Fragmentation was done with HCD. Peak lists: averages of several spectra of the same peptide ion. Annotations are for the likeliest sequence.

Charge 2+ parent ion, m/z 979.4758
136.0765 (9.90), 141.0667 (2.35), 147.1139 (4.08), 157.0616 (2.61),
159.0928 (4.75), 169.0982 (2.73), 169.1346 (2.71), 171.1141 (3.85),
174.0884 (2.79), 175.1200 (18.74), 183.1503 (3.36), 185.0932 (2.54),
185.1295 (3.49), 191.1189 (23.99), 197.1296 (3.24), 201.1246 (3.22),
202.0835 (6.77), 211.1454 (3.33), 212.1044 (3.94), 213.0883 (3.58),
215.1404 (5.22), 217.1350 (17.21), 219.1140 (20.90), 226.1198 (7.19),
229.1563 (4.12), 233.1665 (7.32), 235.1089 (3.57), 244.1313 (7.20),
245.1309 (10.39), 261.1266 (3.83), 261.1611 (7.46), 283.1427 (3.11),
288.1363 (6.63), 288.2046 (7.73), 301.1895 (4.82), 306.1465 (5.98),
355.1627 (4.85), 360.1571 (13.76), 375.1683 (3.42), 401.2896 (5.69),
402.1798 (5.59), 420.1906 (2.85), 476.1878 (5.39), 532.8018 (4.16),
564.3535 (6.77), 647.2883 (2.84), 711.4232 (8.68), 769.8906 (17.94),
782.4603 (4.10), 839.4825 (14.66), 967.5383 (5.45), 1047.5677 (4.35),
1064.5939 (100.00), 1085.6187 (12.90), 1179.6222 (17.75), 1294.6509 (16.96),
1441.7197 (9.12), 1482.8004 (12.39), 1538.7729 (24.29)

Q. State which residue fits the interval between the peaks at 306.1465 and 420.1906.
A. Here the gap is 114.0441, a match for asparagine (N) with its residue mass of 114.0429.

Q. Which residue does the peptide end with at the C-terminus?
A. Arginine (R)

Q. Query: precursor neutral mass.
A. The neutral mass is 1956.937 Da, from (m/z − 1.00728) × 2.

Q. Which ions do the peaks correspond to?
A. {"175.1200": "y1+", "288.2046": "y2+", "401.2896": "y3+", "564.3535": "y4+", "711.4232": "y5+", "782.4603": "y6+", "839.4825": "y7+", "967.5383": "y8+", "1064.5939": "y9+", "532.8018": "y9++", "1179.6222": "y10+", "1294.6509": "y11+", "1441.7197": "y12+", "1538.7729": "y13+", "769.8906": "y13++", "219.1140": "b2+", "306.1465": "b3+", "420.1906": "b4+", "1047.5677": "y9-NH3+", "288.1363": "b3-H2O+", "402.1798": "b4-H2O+", "647.2883": "b6-NH3+", "191.1189": "a2+", "174.0884": "internal SN-CO", "185.0932": "internal DP-CO", "202.0835": "internal SN", "212.1044": "internal NP", "213.0883": "internal DP", "217.1350": "internal PF-CO", "226.1198": "internal PQ", "235.1089": "internal FS", "245.1309": "internal PF", "283.1427": "internal PQG", "360.1571": "internal PFD", "136.0765": "imm. Y"}

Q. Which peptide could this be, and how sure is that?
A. AFSNPFDDPQGAFYILR [confident, 99%]

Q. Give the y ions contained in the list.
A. y1, y2, y3, y4, y5, y6, y7, y8, y9, y10, y11, y12 and y13.

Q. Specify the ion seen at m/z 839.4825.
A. The peak at m/z 839.4825 comes from y7+, that is, the last 7 residues (GAFYILR), charge 1+.

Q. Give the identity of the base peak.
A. The signal at m/z 1064.5939 corresponds to y9+, namely the last 9 residues (PQGAFYILR), charge 1+.